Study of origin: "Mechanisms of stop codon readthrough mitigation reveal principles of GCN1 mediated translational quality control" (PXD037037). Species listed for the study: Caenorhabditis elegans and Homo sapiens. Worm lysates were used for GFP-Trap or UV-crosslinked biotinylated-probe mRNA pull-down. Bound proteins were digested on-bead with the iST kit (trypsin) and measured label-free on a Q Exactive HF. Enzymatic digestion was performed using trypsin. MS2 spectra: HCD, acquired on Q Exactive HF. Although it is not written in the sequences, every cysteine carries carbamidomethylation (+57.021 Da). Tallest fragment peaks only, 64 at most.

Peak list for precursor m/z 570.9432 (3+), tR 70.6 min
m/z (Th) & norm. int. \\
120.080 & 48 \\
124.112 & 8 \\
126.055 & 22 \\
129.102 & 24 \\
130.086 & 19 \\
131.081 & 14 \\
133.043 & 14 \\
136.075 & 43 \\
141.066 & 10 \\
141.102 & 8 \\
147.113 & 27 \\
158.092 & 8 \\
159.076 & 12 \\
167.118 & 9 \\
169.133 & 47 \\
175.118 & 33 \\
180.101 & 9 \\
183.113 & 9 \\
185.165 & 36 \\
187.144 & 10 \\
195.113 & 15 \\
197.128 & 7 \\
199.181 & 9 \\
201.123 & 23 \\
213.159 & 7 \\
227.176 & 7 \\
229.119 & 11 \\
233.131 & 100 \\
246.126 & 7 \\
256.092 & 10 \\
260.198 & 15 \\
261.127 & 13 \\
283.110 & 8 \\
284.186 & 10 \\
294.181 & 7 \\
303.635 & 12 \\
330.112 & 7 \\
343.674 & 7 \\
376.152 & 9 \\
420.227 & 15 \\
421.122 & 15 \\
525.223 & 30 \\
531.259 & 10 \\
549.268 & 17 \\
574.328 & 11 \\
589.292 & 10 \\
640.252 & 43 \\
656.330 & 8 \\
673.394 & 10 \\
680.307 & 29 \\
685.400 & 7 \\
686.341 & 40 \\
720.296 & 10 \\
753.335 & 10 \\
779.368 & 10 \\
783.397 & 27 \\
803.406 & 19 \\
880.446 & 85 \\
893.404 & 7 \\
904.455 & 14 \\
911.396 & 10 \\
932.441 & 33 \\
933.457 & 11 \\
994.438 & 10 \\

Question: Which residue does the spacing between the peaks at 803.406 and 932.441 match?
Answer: A gap of 129.035 fits glutamate (E), residue mass 129.043.

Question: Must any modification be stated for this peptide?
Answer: Nope.

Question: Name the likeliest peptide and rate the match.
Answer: VIDRDGFEVMECIK, very high, 99%

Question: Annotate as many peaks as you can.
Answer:
mz,ion
147.113,y1
260.198,y2
420.227,y3
549.268,y4
680.307,y5
779.368,y6
213.159,b2
656.330,b6
803.406,b7
932.441,b8
129.102,y1-H2O
130.086,y1-NH3
531.259,y4-H2O
185.165,a2
904.455,a8
421.122,internal MEC
120.080,imm. F
133.043,imm. C(cam)
Apparently also in the isolation window: M[Oxidation]LPPPPMWR, 2+, precursor 570.79. Ions: y1 175.118, b2 261.127, y4 589.292, y5 686.341, y6 783.397, y7 880.446